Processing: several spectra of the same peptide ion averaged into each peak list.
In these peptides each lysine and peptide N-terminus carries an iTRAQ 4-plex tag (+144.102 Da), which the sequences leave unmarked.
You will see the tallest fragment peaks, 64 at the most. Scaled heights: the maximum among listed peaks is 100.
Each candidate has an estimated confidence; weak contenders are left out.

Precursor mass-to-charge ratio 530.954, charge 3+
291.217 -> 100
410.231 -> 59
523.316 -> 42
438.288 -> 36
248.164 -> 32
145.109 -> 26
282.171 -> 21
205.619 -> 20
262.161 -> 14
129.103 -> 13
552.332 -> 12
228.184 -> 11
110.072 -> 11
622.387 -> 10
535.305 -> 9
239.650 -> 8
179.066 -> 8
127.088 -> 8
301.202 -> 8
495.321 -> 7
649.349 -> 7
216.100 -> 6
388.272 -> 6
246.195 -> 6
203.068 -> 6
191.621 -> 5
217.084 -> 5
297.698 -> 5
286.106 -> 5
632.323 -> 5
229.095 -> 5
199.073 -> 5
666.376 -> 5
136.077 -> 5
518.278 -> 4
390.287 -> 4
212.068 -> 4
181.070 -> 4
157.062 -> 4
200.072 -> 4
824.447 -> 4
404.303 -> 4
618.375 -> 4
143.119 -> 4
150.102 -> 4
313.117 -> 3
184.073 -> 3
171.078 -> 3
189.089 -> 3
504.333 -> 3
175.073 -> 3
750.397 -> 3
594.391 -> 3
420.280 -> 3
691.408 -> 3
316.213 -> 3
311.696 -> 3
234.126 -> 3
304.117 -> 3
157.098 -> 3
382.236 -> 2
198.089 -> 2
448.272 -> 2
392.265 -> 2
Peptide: HQLVSDTNNFK - almost certain, 99%
Elemental formula: C64[13C]6H111N19[15N]2O21
Theoretical neutral mass: 1589.8405 Da
Share of listed intensity explained: 70%
Stretches of unproven order: S5-D6
Assignments:
ion	m/z
immonium H	110.072
intact tag	145.109
int SD-CO	175.073
int DT-CO	189.089
int TN-H2O	198.089
int DT-H2O	199.073
int SD	203.068
b2²⁺	205.619
int TN	216.100
int DT	217.084
int NN	229.095
b3²⁺	262.161
b1	282.171
int SDT-H2O	286.106
y1	291.217
int SDT	304.117
b4²⁺	311.696
a2	382.236
b2	410.231
y2-H2O	420.280
y2	438.288
a3	495.321
b3	523.316
y3-NH3	535.305
y3	552.332
a4	594.391
b4	622.387
y4-NH3	649.349
y4	666.376
b5-H2O	691.408
y5-NH3	750.397
b6	824.447

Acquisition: The sample comes from Plasmodium falciparum. For these spectra the fragmentation method was HCD.